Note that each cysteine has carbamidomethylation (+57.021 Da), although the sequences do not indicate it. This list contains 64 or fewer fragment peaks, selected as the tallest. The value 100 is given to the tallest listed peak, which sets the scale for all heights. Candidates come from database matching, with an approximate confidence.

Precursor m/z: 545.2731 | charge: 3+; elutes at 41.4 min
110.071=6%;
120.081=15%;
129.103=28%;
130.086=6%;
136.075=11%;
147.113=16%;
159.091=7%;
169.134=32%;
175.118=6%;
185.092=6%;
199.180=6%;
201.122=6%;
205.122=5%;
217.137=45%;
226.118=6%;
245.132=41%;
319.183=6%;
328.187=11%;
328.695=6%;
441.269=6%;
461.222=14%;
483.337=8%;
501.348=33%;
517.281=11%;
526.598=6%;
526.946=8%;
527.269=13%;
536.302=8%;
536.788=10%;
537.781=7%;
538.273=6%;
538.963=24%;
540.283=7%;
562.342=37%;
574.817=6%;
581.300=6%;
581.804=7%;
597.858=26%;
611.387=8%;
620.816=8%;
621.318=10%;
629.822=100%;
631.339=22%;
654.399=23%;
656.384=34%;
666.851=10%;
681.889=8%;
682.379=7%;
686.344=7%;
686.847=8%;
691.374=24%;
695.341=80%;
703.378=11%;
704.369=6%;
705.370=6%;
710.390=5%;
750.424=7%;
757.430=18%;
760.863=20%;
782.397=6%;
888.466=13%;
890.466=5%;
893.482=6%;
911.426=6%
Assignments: 147.11 [y1+] | 656.38 [y6+] | 328.70 [y6++] | 757.43 [y7+] | 888.47 [y8+] | 537.78 [y9++] | 581.30 [y10++] | 629.82 [y11++] | 695.34 [y12++] | 760.86 [y13++] | 245.13 [b2+] | 129.10 [y1-H2O+] | 130.09 [y1-NH3+] | 620.82 [y11-H2O++] | 686.34 [y12-H2O++] | 217.14 [a2+] | 185.09 [internal PS] | 159.09 [Imm-W] | 581.80 [y10++ M+1] | 621.32 [y11-H2O++ M+1] | 686.85 [y12-H2O++ M+1]
Peptide: LMMPSWMTPAQRGK - 0.99
Modified residues: none
Elemental formula: C71H116N20O18S3
Calculated monoisotopic mass: 1632.7939 Da
Share of listed intensity explained: 49%
Cleavages seen: 9 of 13
Neutral mass: 1632.797 Da
Residues the ladder does not order: P9-G13

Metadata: Experimental condition: run type: standard. Spectra were acquired by HCD fragmentation. The sample consists of synthetic peptides.